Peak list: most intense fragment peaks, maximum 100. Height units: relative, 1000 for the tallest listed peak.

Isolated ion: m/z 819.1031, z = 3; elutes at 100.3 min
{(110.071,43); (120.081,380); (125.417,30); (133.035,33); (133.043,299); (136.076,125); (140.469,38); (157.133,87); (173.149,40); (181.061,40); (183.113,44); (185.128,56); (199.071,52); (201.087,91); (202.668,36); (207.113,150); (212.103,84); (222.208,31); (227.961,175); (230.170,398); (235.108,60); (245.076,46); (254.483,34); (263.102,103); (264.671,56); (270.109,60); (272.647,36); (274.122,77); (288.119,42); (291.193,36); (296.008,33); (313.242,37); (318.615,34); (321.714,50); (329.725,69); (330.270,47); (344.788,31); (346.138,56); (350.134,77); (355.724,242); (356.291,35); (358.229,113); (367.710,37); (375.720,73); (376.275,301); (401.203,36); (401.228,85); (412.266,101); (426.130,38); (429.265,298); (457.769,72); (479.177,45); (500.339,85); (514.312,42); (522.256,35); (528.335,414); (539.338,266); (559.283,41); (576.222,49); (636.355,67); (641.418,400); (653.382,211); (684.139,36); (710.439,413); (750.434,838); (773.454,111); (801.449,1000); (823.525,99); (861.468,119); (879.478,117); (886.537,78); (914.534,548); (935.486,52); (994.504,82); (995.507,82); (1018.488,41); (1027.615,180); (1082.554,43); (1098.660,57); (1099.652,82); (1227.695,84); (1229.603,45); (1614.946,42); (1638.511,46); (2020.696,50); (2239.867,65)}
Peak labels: 801.449 = b5; 750.434 = y4; 914.534 = b6; 528.335 = b3; 641.418 = b4; 230.170 = intact tag; 120.081 = immonium F; 376.275 = y1; 133.043 = immonium C(cam); 429.265 = b2; 539.338 = y2; 653.382 = y3; 1027.615 = b7; 207.113 = int. SF-CO; 136.076 = immonium Y; 861.468 = y5-H2O; 879.478 = y5; 358.229 = b1; 773.454 = a5; 263.102 = int. FD; 201.087 = int. AE; 157.133 = int. LA-CO; 500.339 = a3; 212.103 = int. PN; 1227.695 = b9; 995.507 = y6 isotope; 994.504 = y6; 886.537 = a6; 274.122 = int. LC[Carbamidomethyl]; 350.134 = int. SFD; 375.720 = y4++; 636.355 = y3-NH3; 235.108 = int. SF; 270.109 = int. AES-H2O; 1098.660 = b8; 185.128 = int. LA; 245.076 = int. DE; 479.177 = int. ESFD; 288.119 = int. AES; 401.203 = int. LAES
Sequence: [TMT6plex]-QAVLC[Carbamidomethyl]ILAESFDEPNYK[TMT6plex]
Confidence: secure, 99%
Modified residues: a TMT 6/10/11-plex tag on the N-terminus, carbamidomethylation on C5 and a TMT 6/10/11-plex tag on K17
Elemental formula: C105[13C]8H177N23[15N]2O33S
Precursor mass error: +0.2 ppm
Bonds covered: 15 of 16
Species: Drosophila melanogaster
Residues the ladder does not order: S10-F11

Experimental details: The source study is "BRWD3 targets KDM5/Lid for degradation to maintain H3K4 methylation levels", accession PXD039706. Source organism: Drosophila melanogaster. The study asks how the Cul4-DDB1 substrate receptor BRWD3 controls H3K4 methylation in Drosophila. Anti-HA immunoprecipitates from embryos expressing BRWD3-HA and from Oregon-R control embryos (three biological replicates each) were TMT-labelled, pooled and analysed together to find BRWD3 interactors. Conditions of this sample: material: embryos; time: 18-24 h after egg laying; extract: anti-HA immunoprecipitation; mixed conditions: BRWD3-HA IP and Oregon-R control IP, 3 replicates each. The enzyme used for digestion was trypsin. Instrument: Orbitrap Fusion (fragmentation by HCD).